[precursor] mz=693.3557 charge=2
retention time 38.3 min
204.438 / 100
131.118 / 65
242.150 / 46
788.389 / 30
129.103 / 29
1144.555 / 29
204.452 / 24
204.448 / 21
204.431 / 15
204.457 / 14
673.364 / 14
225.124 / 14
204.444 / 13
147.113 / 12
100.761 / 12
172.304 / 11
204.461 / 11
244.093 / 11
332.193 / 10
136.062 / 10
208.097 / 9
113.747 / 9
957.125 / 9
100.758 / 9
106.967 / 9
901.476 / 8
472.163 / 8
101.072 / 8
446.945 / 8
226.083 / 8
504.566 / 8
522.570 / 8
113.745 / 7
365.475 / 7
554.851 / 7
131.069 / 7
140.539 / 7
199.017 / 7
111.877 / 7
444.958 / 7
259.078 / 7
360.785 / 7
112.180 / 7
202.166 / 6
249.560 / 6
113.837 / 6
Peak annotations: 147.113 y1, 332.193 y3, 673.364 y6, 788.389 y7, 901.476 y8, 1144.555 y10, 242.150 b2, 129.103 y1-18, 225.124 b2-17, 101.072 immonium Q
Peptide call: IQNELDNQVNAK
Estimated probability: 99%
Mods: none
Formula: C57H96N18O22
Calculated monoisotopic mass: 1384.6947 Da
Mass error: +1.6 ppm
Cleavages seen: 6 of 11
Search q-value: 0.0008
Precursor neutral mass: 1384.697 Da
Order not shown by the fragments: I1-Q2, N3-E4, N7-V9, N10-A11

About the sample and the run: Digest: trypsin. Analysis was carried out on Q Exactive.